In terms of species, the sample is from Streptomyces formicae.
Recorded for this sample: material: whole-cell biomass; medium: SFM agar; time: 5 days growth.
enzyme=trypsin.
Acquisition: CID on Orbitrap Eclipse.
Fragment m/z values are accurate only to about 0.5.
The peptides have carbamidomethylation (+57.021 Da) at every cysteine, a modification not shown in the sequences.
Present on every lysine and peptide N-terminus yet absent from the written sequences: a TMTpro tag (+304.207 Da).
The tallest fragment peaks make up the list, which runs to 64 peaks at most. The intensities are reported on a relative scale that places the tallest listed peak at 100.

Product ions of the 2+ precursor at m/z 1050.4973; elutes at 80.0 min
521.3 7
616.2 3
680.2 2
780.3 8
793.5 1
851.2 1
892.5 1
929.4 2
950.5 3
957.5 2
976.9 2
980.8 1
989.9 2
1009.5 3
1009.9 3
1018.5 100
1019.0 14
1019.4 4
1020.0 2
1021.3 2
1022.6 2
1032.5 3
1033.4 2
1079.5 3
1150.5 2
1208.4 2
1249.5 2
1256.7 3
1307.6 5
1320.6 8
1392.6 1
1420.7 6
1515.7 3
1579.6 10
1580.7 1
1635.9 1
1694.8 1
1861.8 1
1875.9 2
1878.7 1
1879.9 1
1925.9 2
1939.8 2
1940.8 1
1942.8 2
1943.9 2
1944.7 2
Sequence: TDGSDAVEEVIGWM(+15.99)DR
Match confidence: 0.99
Mods: oxidation on M14
Mass error: -0.1 ppm
Backbone bonds with an ion: 7 of 15
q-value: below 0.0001
What each peak is: b2 521.3; y10-H2O++ 616.2; y5 680.2; b5 780.3; b7 950.5; b8 1079.5; b10 1307.6; y11 1320.6; b11 1420.7; y14 1579.6; y14 isotope 1580.7; b15 1925.9